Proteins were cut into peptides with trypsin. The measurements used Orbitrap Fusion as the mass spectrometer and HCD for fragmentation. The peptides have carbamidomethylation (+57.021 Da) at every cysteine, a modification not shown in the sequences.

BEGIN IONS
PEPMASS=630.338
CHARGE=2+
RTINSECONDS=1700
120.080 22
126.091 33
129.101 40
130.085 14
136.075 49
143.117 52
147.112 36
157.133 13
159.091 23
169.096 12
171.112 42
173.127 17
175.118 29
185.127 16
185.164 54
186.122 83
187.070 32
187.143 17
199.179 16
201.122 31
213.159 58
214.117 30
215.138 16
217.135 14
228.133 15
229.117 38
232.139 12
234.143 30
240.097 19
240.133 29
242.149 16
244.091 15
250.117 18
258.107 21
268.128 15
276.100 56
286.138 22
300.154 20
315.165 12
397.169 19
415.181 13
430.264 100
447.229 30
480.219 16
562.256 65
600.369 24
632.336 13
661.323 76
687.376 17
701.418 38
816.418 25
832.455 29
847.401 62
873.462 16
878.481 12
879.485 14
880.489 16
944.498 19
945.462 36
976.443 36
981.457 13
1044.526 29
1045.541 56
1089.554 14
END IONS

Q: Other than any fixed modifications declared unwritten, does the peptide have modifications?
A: No.

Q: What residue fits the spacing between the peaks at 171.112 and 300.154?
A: Between the peaks lies a gap of 129.042, matching glutamate (E), for which the residue mass is 129.043.

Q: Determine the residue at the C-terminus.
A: Lysine, written K.

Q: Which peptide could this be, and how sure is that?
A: AVEQMTGIPVSK, near certain, 99%

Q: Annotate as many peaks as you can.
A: y1-18 (129.101), y1-17 (130.085), a2 (143.117), y1 (147.112), b2 (171.112), y2 (234.143), b3 (300.154), y4 (430.264), y6 (600.369), y7 (701.418), y8 (832.455), y10 (1089.554)

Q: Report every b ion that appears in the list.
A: b2 and b3.

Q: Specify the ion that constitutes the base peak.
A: The peak at m/z 430.264 belongs to y4, i.e. the last 4 residues (PVSK), charge 1+.